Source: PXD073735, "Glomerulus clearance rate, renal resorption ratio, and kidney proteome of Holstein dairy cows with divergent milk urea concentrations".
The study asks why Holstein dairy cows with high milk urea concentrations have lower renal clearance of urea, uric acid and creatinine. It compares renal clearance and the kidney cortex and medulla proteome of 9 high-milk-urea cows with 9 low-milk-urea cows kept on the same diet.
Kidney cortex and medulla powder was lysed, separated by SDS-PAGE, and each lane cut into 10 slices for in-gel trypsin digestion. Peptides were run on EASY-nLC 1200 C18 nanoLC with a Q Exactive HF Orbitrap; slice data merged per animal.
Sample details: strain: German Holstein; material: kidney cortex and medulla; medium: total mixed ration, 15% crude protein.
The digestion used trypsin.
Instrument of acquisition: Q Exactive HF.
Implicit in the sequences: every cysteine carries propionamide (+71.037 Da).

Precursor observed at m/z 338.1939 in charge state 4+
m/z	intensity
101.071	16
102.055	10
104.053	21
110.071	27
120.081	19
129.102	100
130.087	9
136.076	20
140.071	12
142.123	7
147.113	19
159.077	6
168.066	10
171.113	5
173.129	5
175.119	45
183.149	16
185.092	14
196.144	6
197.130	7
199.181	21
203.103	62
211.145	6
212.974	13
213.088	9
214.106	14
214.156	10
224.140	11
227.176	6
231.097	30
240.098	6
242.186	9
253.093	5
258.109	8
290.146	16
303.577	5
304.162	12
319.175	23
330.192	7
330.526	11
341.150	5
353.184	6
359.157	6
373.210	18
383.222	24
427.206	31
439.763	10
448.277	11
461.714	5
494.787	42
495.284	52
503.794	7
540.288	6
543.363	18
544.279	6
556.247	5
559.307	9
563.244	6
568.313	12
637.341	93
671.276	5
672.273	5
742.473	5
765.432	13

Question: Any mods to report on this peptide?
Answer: No, none to report.

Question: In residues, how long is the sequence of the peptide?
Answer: 11 residues.

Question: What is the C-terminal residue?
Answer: R (arginine).

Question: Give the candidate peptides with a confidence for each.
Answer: LTEQLKPLHDR [0.99]

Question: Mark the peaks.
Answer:
* 175.12 = y1 +R
* 290.15 = y2 +D
* 427.21 = y3 +H
* 214.11 = y3(2+)
* 540.29 = y4 +L
* 637.34 = y5 +P
* 319.18 = y5(2+)
* 765.43 = y6 +K
* 383.22 = y6(2+)
* 439.76 = y7(2+) +L
* 503.79 = y8(2+) +Q
* 568.31 = y9(2+) +E
* 494.79 = y8-H2O(2+)
* 495.28 = y8-NH3(2+)
* 559.31 = y9-H2O(2+)
* 197.13 = b2-H2O
* 183.15 = internal PL-CO
* 203.10 = internal TE-CO
* 211.15 = internal PL
* 213.09 = internal TE-H2O
* 231.10 = internal TE
* 240.10 = internal EQ-H2O
* 242.19 = internal LK
* 253.09 = internal HD
* 258.11 = internal EQ
* 359.16 = internal TEQ
* 101.07 = Q immonium
* 102.06 = E immonium
* 110.07 = H immonium